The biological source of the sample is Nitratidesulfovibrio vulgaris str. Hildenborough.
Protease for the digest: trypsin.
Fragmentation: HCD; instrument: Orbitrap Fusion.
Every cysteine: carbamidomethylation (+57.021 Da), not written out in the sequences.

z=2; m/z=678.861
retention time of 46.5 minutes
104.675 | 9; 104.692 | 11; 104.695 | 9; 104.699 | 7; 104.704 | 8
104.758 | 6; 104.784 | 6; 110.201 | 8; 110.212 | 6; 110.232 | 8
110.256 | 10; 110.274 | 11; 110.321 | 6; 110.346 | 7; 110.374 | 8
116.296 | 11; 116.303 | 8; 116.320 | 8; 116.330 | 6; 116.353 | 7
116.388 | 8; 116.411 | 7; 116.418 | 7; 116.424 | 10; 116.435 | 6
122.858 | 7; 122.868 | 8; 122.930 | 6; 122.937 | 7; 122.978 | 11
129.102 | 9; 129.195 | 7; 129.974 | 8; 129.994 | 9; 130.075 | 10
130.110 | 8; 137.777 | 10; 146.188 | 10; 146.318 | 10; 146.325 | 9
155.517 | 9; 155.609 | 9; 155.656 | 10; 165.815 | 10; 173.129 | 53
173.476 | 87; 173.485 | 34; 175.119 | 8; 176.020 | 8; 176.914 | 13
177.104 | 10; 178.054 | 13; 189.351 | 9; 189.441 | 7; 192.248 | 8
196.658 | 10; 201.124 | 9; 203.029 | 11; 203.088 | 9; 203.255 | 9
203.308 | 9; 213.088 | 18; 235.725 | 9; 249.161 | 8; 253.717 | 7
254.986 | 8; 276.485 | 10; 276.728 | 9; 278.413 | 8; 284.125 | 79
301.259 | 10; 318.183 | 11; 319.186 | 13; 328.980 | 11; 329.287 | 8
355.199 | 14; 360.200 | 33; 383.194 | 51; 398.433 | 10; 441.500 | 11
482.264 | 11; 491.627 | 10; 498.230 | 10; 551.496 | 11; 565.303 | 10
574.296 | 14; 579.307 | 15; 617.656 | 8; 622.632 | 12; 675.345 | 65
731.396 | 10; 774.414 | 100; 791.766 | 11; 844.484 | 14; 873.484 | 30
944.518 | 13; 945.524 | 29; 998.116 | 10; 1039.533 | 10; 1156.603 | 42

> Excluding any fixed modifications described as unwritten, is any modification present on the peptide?
No, nothing to report.

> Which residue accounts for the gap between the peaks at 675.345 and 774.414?
The spacing of 99.069 matches valine (V), whose residue mass is 99.068.

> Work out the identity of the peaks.
y(1)+ at 175.119 | y(4)+ at 360.200 | y(6)+ at 574.296 | y(7)+ at 675.345 | y(8)+ at 774.414 | y(9)+ at 873.484 | y(10)+ at 944.518 | y(12)+ at 1156.603 | b(2)+ at 201.124 | b(6)-H2O+ at 565.303 | a(2)+ at 173.129 | int PDA at 284.125 | int PDAV at 383.194 | int PDAVV at 482.264

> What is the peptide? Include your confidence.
{"SIPDAVVTVDGAGR": "very high"}

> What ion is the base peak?
m/z 774.414 is due to y(8)+, that is, the last 8 residues (VTVDGAGR), charge 1+.

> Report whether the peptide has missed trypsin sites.
No.

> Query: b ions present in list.
b2.